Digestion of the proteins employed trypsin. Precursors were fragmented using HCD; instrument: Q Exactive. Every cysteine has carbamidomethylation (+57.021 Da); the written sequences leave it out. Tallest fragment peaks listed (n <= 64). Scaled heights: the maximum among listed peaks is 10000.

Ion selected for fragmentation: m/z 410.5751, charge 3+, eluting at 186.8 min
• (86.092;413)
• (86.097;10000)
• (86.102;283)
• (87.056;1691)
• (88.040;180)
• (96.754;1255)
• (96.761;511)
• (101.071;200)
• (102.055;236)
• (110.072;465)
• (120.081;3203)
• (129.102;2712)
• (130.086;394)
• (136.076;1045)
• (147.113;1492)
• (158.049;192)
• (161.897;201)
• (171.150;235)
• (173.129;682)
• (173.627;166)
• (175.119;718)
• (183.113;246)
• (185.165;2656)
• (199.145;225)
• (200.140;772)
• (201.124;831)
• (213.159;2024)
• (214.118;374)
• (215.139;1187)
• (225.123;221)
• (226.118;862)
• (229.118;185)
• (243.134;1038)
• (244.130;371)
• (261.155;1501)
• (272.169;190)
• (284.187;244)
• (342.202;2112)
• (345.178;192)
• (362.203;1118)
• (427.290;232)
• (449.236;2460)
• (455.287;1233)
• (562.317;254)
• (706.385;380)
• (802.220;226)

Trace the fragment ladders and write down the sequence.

The precursor m/z of 410.5751 at charge 3+ translates to a neutral mass of 1228.703 Da.

y series, C-terminal residue first, counted from water plus a proton (19.018):
y1 147.113: +128.095 = K
y2 261.155: +114.042 = N
y3 362.203: +101.048 = T
y4 449.236: +87.033 = S
y5 562.317: +113.081 = L/I
Final y -> MH+: 667.39 = an unread stretch

The b ions, taken from the N-terminus, build up from a proton (1.007):
b2 213.159: +212.152 = tentatively L/I + V, order unknown
b3 342.202: +129.043 = E
b4 455.287: +113.085 = L/I

b 455.287 plus y 562.317 differs from the neutral mass plus two protons by 213.11 = tentatively G + R, or N + V, order unknown

The steps fix <gap 212.152>EL<gap 213.11>LSTNK, where a mass stands for residues that they leave open. Each L may be isoleucine.

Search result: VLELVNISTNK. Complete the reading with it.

212.152: VL, 212.152 by calculation
213.11: VN, 213.111 by calculation
The whole peptide comes to 1228.703 Da, against 1228.703 measured.

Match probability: 0.99
What each peak is: 86.10 (imm L/I); 87.06 (imm N); 102.06 (imm E); 129.10 (y1-H2O); 130.09 (y1-NH3); 147.11 (y1); 173.13 (internal-IS-CO); 183.11 (internal-IS-H2O); 185.17 (a2); 201.12 (internal-IS); 213.16 (b2); 214.12 (internal-VN); 215.14 (internal-LE-CO); 225.12 (y4++); 243.13 (internal-LE); 244.13 (y2-NH3); 261.16 (y2); 342.20 (b3); 345.18 (y3-NH3); 362.20 (y3); 427.29 (a4); 449.24 (y4); 455.29 (b4); 562.32 (y5)